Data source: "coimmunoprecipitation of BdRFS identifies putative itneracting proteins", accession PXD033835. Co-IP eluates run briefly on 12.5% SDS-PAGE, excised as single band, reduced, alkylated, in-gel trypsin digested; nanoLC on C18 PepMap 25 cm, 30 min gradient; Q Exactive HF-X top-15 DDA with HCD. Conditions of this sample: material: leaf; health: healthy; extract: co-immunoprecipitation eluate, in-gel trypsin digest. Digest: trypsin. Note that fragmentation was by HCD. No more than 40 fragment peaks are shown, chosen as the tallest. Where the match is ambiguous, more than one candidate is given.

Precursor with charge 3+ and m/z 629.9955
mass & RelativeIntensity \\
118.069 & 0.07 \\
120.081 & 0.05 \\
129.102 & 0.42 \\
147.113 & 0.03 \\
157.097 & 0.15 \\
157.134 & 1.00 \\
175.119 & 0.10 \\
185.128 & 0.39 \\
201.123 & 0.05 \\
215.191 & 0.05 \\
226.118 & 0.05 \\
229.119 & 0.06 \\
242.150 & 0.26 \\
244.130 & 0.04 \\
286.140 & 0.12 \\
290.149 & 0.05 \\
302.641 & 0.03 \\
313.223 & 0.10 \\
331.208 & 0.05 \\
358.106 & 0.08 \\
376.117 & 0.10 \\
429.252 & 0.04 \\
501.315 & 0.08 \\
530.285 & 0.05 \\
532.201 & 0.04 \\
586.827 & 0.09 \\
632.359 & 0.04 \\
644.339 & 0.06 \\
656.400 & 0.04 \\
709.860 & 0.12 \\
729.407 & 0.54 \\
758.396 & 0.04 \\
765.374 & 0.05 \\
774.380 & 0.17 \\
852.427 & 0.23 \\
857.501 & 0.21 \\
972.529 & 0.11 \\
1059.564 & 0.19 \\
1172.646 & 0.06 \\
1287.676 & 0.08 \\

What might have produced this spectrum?
ALGVEMDLSDKPMGLGVR (very high)

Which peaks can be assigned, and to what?
129.102 (GV-CO internal); 157.097 (GV internal); 157.134 (a2); 175.119 (y1); 185.128 (b2); 201.123 (LS internal); 229.119 (VE internal); 242.150 (b3); 244.130 (DK internal); 286.140 (GVE internal); 331.208 (y3); 358.106 (EMD-H2O internal); 376.117 (EMD internal); 429.252 (y8^2); 501.315 (y5); 530.285 (y10^2); 586.827 (y11^2); 632.359 (y6); 644.339 (y12^2); 709.860 (y13^2); 729.407 (y7); 765.374 (y14-H2O^2); 774.380 (y14^2); 852.427 (y16^2); 857.501 (y8); 972.529 (y9); 1059.564 (y10); 1172.646 (y11); 1287.676 (y12)

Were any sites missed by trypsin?
The peptide contains none.